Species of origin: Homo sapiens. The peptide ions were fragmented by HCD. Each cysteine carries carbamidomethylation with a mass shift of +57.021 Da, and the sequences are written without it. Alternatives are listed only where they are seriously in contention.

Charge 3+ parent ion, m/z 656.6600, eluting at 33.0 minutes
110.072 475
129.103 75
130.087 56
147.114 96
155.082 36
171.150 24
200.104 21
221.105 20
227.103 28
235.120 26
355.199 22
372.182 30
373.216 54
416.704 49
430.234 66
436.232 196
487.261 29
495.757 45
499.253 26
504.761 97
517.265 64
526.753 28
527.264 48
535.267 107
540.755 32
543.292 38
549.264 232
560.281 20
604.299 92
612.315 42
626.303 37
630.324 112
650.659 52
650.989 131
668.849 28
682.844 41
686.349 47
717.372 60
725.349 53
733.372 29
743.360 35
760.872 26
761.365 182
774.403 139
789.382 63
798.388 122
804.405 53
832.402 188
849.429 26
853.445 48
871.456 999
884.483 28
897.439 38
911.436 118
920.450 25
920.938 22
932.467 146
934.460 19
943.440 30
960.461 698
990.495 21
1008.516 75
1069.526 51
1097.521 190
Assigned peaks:
ion	m/z
imm H	110.072
y1-H2O	129.103
y1-NH3	130.087
y1	147.114
PG internal	155.082
AQ internal	200.104
PE internal	227.103
HP internal	235.120
y3-H2O	355.199
b7-H2O(2+)	372.182
b8(2+)	416.704
y4	430.234
y9(2+)	436.232
y10-H2O(2+)	495.757
y5-H2O	499.253
y10(2+)	504.761
y5	517.265
b10-NH3(2+)	540.755
b5	543.292
b10(2+)	549.264
y11-NH3(2+)	560.281
y6	604.299
b6-H2O	612.315
b12(2+)	626.303
b6	630.324
p-H2O(3+)	650.659
p-NH3(3+)	650.989
b13(2+)	682.844
a7	733.372
b7-H2O	743.360
b15-H2O(2+)	760.872
b7	761.365
y8	774.403
b16-H2O(2+)	789.382
b16(2+)	798.388
a8	804.405
b8	832.402
y9-H2O	853.445
y9	871.456
y18-H2O(2+)	897.439
b18(2+)	911.436
a9	932.467
b9-NH3	943.440
b9	960.461
y10	1008.516
a10	1069.526
b10	1097.521
Top hit: RSEGLSMAQHPGLSSGPEK - 0.99
Modified residues: none | Monoisotopic mass: 1966.9531 Da | Mass error: +2.6 ppm | Cleavages seen: 13 of 18 | Protein: rRNA methyltransferase 1, mitochondrial (MRM1, Q6IN84) | Species: Homo sapiens | Order taken from the database: R1-L5, P17-E18